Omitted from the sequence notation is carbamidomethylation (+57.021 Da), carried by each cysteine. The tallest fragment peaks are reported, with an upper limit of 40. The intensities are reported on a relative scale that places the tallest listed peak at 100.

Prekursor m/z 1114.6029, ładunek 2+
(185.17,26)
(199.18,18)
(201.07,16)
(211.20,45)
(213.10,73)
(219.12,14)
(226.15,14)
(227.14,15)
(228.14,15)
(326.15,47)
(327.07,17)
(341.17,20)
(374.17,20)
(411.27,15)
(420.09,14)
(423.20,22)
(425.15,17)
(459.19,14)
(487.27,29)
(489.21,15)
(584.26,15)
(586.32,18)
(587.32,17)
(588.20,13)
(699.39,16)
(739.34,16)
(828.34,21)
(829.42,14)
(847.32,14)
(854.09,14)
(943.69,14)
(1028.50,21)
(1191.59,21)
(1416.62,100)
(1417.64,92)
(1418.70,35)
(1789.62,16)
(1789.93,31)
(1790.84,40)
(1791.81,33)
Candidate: LVILPLYPQYSISTSGSSFR
Match probability: 90%
Modified residues: none | Chemical formula: C104H162N24O30 | Calculated mass: 2227.1889 Da | Matched intensity: 50% | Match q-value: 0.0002 | Protein: Ferrochelatase (hemH, Q10WR6) | Protein positions: 120-139 | Protein's organism: Trichodesmium erythraeum | Observed mass: 2227.191 Da | Order taken from the database: L1-V2, L6-Y7, P8-Q9, S11-I12, S13-R20
Peak assignments:
* 828.34 = y8
* 1028.50 = y10
* 1191.59 = y11
* 1416.62 = y13
* 847.32 = y15++
* 1789.93 = y16
* 213.10 = b2
* 326.15 = b3
* 185.17 = a2
* 411.27 = a4
* 829.42 = y8 M+1
* 1417.64 = y13 M+1
* 1790.84 = y16 M+1

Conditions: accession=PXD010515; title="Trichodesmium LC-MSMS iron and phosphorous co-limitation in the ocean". The analysed material came from Trichodesmium erythraeum IMS101. Recorded for this sample: strain: IMS101. Enzyme: trypsin. Tandem mass spectra were obtained on Orbitrap Fusion. The fragment scans are low resolution (about ±0.5 m/z).